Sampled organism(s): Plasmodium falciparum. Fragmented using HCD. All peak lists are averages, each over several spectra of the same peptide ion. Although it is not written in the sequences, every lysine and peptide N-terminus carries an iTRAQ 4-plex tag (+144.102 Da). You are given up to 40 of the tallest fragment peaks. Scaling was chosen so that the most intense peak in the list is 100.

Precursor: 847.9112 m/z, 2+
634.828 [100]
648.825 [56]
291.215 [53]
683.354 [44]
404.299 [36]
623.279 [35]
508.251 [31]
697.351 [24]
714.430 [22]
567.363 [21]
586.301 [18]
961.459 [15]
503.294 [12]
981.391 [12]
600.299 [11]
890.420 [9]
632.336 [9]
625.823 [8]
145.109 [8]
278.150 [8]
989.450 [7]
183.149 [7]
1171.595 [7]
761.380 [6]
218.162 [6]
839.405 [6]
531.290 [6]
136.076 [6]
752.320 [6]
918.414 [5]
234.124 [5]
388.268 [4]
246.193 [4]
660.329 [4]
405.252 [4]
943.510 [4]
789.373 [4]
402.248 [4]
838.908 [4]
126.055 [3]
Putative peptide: TFDDENDFYIK
Match probability: 0.99
Mods: only the fixed ones
Calculated mass: 1693.8079 Da
Matched intensity: 39%
Bond coverage: 7 of 10
Residues the ladder does not order: T1-D3, N6-D7
Matched peaks: 291.215 [y1] | 404.299 [y2] | 623.279 [b4] | 508.251 [b3] | 714.430 [y4] | 567.363 [y3] | 981.391 [b7] | 145.109 [whole tag] | 218.162 [a1] | 839.405 [p-NH3++] | 136.076 [Y immonium] | 752.320 [b5] | 838.908 [p-H2O++]